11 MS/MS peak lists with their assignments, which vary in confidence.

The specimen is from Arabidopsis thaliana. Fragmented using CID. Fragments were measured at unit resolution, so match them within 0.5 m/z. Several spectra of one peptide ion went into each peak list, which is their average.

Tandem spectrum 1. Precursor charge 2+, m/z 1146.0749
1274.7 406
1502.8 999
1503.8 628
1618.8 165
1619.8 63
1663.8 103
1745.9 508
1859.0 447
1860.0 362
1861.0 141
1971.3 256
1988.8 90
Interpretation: [+304.2054]-QLGADVEC[+57.0215]TLGTNC[+57.0215]PPVR
Conf.: highly likely
Share of listed intensity explained: 83%
What each peak is: 1274.7 -> y11, 1502.8 -> y13, 1503.8 -> y13 isotope, 1663.8 -> b13, 1745.9 -> y16, 1859.0 -> y17, 1860.0 -> y17 isotope

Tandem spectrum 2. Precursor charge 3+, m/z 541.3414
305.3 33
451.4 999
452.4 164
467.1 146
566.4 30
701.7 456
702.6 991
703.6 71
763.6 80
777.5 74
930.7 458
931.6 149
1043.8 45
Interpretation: [+304.2054]-AAAEVLALQK[+304.2054]
Conf.: highly likely
Share of listed intensity explained: 51%
What each peak is: 451.4 -> y1, 452.4 -> y1 isotope, 763.6 -> y4, 930.7 -> b7, 931.6 -> b7 isotope, 1043.8 -> b8

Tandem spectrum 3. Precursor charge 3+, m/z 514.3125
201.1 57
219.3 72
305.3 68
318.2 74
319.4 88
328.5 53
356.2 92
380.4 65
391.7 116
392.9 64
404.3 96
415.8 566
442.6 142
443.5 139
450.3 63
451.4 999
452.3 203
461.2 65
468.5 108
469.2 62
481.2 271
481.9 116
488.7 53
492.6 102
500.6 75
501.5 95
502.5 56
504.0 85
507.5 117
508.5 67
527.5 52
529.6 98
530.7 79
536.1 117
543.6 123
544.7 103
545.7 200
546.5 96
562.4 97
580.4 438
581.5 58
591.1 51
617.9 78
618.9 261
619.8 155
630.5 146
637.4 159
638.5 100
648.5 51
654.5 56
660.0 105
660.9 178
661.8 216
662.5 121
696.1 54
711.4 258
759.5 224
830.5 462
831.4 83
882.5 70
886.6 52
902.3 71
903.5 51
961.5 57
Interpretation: [+304.2054]-VLIEAMEK[+304.2054]
Conf.: almost certain
Share of listed intensity explained: 52%
What each peak is: 356.2 -> y3²⁺, 380.4 -> b4²⁺, 391.7 -> y4²⁺, 404.3 -> b1, 415.8 -> b5²⁺, 451.4 -> y1, 452.3 -> y1 isotope, 481.2 -> b6²⁺, 504.0 -> y6-H2O²⁺, 545.7 -> b7²⁺, 562.4 -> y2-H2O, 580.4 -> y2, 581.5 -> y2 isotope, 630.5 -> b3, 711.4 -> y3, 759.5 -> b4, 830.5 -> b5, 831.4 -> b5 isotope, 961.5 -> b6

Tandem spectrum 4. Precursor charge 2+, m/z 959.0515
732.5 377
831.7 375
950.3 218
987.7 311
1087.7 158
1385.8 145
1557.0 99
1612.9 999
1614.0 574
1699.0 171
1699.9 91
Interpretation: [+304.2054]-GIGEAVVEELSILGAR
Conf.: highly likely
Share of listed intensity explained: 41%
What each peak is: 732.5 -> b5, 831.7 -> b6, 950.3 -> precursor-H2O²⁺, 987.7 -> y9, 1385.8 -> y13

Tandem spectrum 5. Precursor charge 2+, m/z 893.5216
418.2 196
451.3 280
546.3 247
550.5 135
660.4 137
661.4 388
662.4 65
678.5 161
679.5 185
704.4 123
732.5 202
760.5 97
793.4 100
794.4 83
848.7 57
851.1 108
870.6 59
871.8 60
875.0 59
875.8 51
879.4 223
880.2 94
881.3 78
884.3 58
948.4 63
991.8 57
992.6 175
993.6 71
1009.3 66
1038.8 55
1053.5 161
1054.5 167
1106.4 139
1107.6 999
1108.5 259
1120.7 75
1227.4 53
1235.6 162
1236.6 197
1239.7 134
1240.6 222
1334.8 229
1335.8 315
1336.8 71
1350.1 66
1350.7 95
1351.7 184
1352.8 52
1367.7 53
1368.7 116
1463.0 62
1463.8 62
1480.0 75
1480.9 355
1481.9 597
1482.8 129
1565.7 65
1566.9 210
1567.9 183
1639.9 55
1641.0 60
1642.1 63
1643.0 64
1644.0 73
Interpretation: [+304.2054]-LQWFLDEVK[+304.2054]
Conf.: more likely than not
Also possible: [+304.2054]-LQWFLDQ[+0.9840]VK[+304.2054] - less likely
What each peak is (top candidate): 418.2 -> b1, 451.3 -> y1, 546.3 -> b2, 550.5 -> y2, 661.4 -> y3-H2O, 679.5 -> y3, 704.4 -> a3, 732.5 -> b3, 794.4 -> y4, 879.4 -> b4, 992.6 -> b5, 993.6 -> b5 isotope, 1054.5 -> y6, 1107.6 -> b6, 1108.5 -> b6 isotope, 1236.6 -> b7, 1240.6 -> y7, 1335.8 -> b8, 1336.8 -> b8 isotope, 1350.7 -> y8-H2O, 1351.7 -> y8-NH3, 1352.8 -> y8-NH3 isotope, 1368.7 -> y8

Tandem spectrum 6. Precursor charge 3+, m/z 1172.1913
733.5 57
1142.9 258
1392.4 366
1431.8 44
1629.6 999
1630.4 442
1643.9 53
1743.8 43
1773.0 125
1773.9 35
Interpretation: [+304.2054]-EGLQPPEEEAEEEPSQSETMTQEHETPAA
Conf.: about even
What each peak is: 1392.4 -> y25²⁺, 1431.8 -> y13, 1629.6 -> b26²⁺, 1743.8 -> y16

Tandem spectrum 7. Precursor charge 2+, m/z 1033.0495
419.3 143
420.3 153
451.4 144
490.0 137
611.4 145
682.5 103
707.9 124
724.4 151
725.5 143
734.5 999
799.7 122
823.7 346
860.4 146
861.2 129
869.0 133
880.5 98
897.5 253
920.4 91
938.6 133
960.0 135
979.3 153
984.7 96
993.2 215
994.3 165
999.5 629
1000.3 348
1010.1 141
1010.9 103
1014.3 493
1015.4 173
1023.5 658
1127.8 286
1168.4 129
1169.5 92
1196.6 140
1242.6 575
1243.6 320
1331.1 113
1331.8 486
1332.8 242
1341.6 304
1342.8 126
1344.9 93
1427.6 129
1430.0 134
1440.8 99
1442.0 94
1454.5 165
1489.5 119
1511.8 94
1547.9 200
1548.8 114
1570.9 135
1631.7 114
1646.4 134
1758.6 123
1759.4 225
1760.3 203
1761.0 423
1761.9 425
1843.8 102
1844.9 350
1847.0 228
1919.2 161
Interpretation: [+304.2054]-NVTDYMVDVIC[+57.0215]K[+304.2054]
Conf.: almost certain
Share of listed intensity explained: 37%
What each peak is: 419.3 -> b1, 451.4 -> y1, 611.4 -> y2, 724.4 -> y3, 734.5 -> b4, 823.7 -> y4, 880.5 -> b5-NH3, 897.5 -> b5, 938.6 -> y5, 1127.8 -> b7, 1242.6 -> b8, 1243.6 -> b8 isotope, 1331.8 -> y8, 1332.8 -> y8 isotope, 1341.6 -> b9, 1342.8 -> b9 isotope, 1547.9 -> y10, 1548.8 -> y10 isotope

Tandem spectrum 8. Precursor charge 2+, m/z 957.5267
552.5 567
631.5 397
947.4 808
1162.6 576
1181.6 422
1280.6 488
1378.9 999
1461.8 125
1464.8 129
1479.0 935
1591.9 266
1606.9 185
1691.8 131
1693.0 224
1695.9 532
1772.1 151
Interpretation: [+304.2054]-MTPVSQDVAETK[+304.2054]
Conf.: highly likely
Share of listed intensity explained: 45%
What each peak is: 552.5 -> y2, 1162.6 -> b8, 1181.6 -> y8, 1280.6 -> y9, 1461.8 -> y11-NH3, 1479.0 -> y11

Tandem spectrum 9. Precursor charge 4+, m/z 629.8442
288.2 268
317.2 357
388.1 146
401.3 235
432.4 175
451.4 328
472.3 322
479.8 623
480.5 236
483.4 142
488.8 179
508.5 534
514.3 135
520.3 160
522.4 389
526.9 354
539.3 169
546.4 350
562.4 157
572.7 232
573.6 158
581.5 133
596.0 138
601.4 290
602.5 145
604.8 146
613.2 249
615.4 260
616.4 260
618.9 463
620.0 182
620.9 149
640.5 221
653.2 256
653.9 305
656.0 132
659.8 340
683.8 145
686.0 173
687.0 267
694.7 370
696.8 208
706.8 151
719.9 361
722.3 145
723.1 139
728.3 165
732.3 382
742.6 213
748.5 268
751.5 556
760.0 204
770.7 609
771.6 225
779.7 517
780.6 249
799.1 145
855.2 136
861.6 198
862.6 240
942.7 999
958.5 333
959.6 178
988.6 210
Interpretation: [+304.2054]-AGLSPDDLAEDLGPLFEAIIR
Conf.: almost certain
Share of listed intensity explained: 37%
What each peak is: 288.2 -> y2, 401.3 -> y3, 472.3 -> y4, 479.8 -> y8²⁺, 508.5 -> y9²⁺, 546.4 -> b3, 601.4 -> y5, 602.5 -> y5 isotope, 615.4 -> b4-H2O, 686.0 -> b11-H2O²⁺, 687.0 -> y12²⁺, 694.7 -> b11²⁺, 742.6 -> b12-H2O²⁺, 748.5 -> y6, 751.5 -> b12²⁺, 861.6 -> y7, 942.7 -> y17²⁺, 958.5 -> y8 or b16²⁺

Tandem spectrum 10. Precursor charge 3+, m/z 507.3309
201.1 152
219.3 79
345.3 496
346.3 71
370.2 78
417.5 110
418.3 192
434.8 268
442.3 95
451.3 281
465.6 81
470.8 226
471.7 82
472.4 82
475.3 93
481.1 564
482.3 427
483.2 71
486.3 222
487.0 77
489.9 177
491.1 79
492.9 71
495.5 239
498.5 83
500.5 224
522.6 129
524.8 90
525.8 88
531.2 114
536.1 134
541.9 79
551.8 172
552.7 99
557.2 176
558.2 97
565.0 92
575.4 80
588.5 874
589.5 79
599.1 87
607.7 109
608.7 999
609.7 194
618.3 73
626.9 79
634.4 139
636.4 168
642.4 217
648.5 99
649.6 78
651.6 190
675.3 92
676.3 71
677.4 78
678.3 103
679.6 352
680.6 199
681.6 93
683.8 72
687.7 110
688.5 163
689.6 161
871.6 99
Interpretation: [+304.2054]-LIK[+304.2054]PDLGR
Conf.: highly likely
Share of listed intensity explained: 25%
What each peak is: 345.3 -> y3, 418.3 -> b1, 482.3 -> b3²⁺, 495.5 -> y6²⁺, 531.2 -> b4²⁺ or b2, 551.8 -> y7²⁺, 557.2 -> y5, 588.5 -> b5²⁺

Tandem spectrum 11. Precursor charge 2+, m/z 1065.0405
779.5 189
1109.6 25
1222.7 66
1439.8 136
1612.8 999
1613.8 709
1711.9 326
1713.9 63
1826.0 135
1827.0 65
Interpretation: [+304.2054]-LVPEYSMSLDEEGISR
Conf.: about even
What each peak is: 1439.8 -> b10, 1612.8 -> y14, 1613.8 -> y14 isotope, 1711.9 -> y15